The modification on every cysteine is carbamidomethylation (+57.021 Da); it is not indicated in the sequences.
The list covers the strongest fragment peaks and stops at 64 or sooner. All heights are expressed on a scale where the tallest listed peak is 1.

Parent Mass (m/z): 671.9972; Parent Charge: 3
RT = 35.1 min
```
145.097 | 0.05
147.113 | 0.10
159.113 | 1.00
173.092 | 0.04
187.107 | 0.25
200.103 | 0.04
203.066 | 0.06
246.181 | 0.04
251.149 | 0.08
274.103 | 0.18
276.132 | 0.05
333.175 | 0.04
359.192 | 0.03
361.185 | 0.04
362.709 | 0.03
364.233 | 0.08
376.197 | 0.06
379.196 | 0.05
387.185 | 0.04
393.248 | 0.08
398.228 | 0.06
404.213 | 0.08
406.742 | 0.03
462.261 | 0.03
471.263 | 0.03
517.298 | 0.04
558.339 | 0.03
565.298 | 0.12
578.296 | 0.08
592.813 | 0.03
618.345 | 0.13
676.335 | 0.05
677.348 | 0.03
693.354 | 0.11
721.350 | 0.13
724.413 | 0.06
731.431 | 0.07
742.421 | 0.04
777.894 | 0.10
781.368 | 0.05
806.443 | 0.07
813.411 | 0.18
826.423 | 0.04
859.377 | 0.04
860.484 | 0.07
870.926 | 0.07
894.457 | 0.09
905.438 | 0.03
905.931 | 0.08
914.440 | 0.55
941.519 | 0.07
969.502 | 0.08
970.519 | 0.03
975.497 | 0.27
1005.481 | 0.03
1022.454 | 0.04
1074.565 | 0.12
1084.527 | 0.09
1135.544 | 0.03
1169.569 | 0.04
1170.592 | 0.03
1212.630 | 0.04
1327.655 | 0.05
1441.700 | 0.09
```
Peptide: SVSDAINDKDYLQGDFVK [almost certain, 99%]
Modifications: none
Precursor mass error: +0.3 ppm
Share of listed intensity explained: 61%
Bonds covered: 15 of 17
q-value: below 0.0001
Residues whose order the peaks leave open: S1-V2, G14-D15
Ions assigned:
```
145.097 | 0.05 [?]
147.113 | 0.10 [y1]
159.113 | 1.00 [a2]
173.092 | 0.04 [?]
187.107 | 0.25 [b2]
200.103 | 0.04 [?]
203.066 | 0.06 [int SD]
246.181 | 0.04 [y2]
251.149 | 0.08 [?]
274.103 | 0.18 [int SDA]
276.132 | 0.05 [?]
333.175 | 0.04 [?]
359.192 | 0.03 [?]
361.185 | 0.04 [?]
362.709 | 0.03 [?]
364.233 | 0.08 [?]
376.197 | 0.06 [?]
379.196 | 0.05 [?]
387.185 | 0.04 [int SDAI]
393.248 | 0.08 [y3]
398.228 | 0.06 [?]
404.213 | 0.08 [?]
406.742 | 0.03 [?]
462.261 | 0.03 [?]
471.263 | 0.03 [?]
517.298 | 0.04 [?]
558.339 | 0.03 [?]
565.298 | 0.12 [y5]
578.296 | 0.08 [?]
592.813 | 0.03 [?]
618.345 | 0.13 [?]
676.335 | 0.05 [y6-NH3]
677.348 | 0.03 [?]
693.354 | 0.11 [y6]
721.350 | 0.13 [y12^2]
724.413 | 0.06 [?]
731.431 | 0.07 [?]
742.421 | 0.04 [?]
777.894 | 0.10 [y13^2]
781.368 | 0.05 [?]
806.443 | 0.07 [y7]
813.411 | 0.18 [y14^2]
826.423 | 0.04 [?]
859.377 | 0.04 [?]
860.484 | 0.07 [?]
870.926 | 0.07 [y15^2]
894.457 | 0.09 [?]
905.438 | 0.03 [y16-H2O^2]
905.931 | 0.08 [y16-NH3^2]
914.440 | 0.55 [y16^2]
941.519 | 0.07 [?]
969.502 | 0.08 [y8]
970.519 | 0.03 [?]
975.497 | 0.27 [?]
1005.481 | 0.03 [?]
1022.454 | 0.04 [?]
1074.565 | 0.12 [?]
1084.527 | 0.09 [y9]
1135.544 | 0.03 [?]
1169.569 | 0.04 [?]
1170.592 | 0.03 [?]
1212.630 | 0.04 [y10]
1327.655 | 0.05 [y11]
1441.700 | 0.09 [y12]
```
Probably mixed in: IHIPPPSAQVDEITIAGEK, charge 3, m/z 672.36; its peaks: b2 251.149, y3 333.175, b3 364.233, y4 404.213, y5 517.298, b5 558.339, y6 618.345, y7 731.431, b7 742.421, b9 941.519, y9 975.497, y10 1074.565

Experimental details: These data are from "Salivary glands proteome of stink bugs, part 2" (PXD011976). Material from Nezara viridula was analysed. Salivary glands from four mature females dissected, crushed and sonicated in extraction buffer; reduced, alkylated, cleaned up with a 2D Clean-Up Kit, digested in solution with trypsin; LC-MS/MS on Q Exactive Plus, positive ion mode. Sample details: material: salivary glands; sex and stage: mature female; extract: soluble protein extract, trypsin digest. Protein cleavage by trypsin. Measurements were performed with Q Exactive Plus as the instrument.